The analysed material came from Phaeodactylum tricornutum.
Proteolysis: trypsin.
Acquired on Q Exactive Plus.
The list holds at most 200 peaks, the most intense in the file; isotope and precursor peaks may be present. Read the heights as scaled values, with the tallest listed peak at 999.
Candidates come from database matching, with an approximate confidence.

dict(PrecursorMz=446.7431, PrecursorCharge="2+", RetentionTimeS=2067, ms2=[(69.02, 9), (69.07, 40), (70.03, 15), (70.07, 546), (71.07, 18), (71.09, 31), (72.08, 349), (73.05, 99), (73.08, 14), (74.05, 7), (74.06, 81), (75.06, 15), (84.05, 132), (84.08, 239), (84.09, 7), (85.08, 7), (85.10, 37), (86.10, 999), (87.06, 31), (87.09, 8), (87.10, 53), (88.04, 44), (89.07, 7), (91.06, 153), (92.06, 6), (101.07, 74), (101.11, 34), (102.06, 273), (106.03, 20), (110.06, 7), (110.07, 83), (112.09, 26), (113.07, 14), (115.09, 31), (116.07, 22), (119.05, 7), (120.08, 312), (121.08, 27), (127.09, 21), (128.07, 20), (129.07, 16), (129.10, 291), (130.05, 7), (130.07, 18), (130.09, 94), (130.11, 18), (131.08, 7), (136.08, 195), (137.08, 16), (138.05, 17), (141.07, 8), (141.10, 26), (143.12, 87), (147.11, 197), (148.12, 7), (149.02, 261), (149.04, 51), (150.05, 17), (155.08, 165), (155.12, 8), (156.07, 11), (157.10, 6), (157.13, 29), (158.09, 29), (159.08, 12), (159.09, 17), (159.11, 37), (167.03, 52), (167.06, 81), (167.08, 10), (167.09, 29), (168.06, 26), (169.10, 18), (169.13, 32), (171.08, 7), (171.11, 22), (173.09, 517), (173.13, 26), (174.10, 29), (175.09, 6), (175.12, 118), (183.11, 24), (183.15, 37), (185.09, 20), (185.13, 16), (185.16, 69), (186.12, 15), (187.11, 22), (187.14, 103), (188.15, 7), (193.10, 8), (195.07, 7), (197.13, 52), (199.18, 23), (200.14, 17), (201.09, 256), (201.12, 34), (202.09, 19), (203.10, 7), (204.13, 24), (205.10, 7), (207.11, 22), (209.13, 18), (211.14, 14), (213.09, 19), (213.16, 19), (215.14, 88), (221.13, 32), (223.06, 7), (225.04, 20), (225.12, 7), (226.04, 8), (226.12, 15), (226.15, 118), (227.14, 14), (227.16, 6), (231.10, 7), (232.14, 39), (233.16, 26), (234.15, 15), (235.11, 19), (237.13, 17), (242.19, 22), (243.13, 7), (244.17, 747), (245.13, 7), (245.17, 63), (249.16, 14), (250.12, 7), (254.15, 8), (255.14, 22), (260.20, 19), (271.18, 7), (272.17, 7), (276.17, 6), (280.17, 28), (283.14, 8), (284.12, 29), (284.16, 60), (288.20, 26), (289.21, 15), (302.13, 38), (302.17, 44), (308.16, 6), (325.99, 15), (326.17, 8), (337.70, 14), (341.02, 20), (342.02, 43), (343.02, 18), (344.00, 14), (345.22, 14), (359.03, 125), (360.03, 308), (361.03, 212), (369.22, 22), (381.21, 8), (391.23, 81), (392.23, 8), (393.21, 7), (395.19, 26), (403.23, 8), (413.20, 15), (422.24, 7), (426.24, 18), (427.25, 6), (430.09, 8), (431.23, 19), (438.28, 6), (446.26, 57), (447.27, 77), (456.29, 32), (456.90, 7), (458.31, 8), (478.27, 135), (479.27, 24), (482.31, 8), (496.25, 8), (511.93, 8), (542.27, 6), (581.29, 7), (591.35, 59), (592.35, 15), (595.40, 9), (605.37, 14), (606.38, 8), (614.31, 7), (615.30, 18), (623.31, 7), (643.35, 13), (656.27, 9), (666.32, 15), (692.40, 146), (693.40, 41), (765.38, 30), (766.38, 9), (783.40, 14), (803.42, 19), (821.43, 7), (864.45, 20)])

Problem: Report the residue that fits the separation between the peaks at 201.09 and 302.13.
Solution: Difference 101.04, in line with threonine (T) (residue mass 101.05).

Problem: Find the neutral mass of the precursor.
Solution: 891.472 Da, from (m/z − 1.00728) × 2.

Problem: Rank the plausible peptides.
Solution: AETLSFPK, probability 99%

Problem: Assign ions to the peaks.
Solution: 86.10 [immonium L/I], 244.17 [y2], 70.07 [immonium P], 173.09 [a2], 120.08 [immonium F], 129.10 [y1-H2O], 102.06 [immonium E], 201.09 [b2], 84.08 [immonium K-NH3], 147.11 [y1], 692.40 [y6], 478.27 [y4], 84.05 [immonium E-H2O], 226.15 [y2-H2O], 187.14 [TL-CO internal], 130.09 [y1-NH3], 215.14 [TL internal], 391.23 [y3], 74.06 [immonium T], 245.17 [y2 M+1], 284.16 [TLS-H2O internal], 591.35 [y5], 87.10 [immonium L/I M+1], 197.13 [TL-H2O internal], 302.17 [TLS internal], 693.40 [y6 M+1], 302.13 [b3], 101.11 [immonium K], 201.12 [LS internal], 174.10 [a2 M+1], 284.12 [b3-H2O], 121.08 [immonium F M+1], 173.13 [LS-CO internal], 479.27 [y4 M+1], 183.11 [LS-H2O internal], 207.11 [SF-CO internal], 235.11 [SF internal], 803.42 [y7-H2O], 213.09 [ET-H2O internal], 202.09 [b2 M+1], 71.07 [immonium P M+1], 592.35 [y5 M+1], 227.14 [y2-NH3], 337.70 [y6-H2O^2], 392.23 [y3 M+1], 231.10 [ET internal], 188.15 [TL-CO internal M+1], 203.10 [ET-CO internal], 148.12 [y1 M+1], 85.08 [immonium K-NH3 M+1], 245.13 [FP internal], 227.16 [y2-H2O M+1]

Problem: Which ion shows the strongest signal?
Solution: m/z 86.10: immonium L/I, the immonium ion of leucine or isoleucine.

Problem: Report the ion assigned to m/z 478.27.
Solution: Assignment for m/z 478.27: y4, i.e. the last 4 residues (SFPK), charge 1+.

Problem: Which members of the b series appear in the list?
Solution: b2 and b3.

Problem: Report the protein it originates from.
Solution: Lipoyl-binding domain-containing protein (PTTT1_LOCUS31707, A0A8J9SCE2), residues 29 to 36.